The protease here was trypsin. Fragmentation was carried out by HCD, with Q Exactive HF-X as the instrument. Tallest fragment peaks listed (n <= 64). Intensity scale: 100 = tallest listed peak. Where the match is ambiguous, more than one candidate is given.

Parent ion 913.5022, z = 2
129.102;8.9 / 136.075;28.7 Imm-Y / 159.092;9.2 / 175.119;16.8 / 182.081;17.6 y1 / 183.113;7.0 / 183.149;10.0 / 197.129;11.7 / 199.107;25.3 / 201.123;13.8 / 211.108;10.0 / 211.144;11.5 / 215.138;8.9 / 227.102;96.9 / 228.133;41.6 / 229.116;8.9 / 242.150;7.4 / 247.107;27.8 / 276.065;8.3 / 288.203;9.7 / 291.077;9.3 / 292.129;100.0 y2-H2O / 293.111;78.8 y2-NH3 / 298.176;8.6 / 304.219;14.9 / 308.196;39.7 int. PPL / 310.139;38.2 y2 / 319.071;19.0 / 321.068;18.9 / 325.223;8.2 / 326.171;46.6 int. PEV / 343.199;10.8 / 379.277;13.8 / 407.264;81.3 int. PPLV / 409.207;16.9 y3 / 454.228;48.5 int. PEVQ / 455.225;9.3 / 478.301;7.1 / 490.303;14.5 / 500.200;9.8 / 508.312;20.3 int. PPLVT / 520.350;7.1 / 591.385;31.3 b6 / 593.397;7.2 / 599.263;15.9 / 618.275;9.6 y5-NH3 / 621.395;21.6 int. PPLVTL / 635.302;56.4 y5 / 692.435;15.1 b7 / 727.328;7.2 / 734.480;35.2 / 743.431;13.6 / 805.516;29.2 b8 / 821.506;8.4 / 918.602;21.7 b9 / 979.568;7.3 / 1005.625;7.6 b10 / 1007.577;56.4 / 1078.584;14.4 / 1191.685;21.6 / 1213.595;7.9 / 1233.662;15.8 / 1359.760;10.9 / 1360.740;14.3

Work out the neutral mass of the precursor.
The neutral mass is 1824.990 Da, from (m/z − 1.00728) × 2.

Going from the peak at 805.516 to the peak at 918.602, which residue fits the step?
Observed 113.086, residue mass 113.084, matched to leucine or isoleucine (L/I).

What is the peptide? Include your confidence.
#1 LAPPLVTLLSGEPEVQY (confidence 0.99)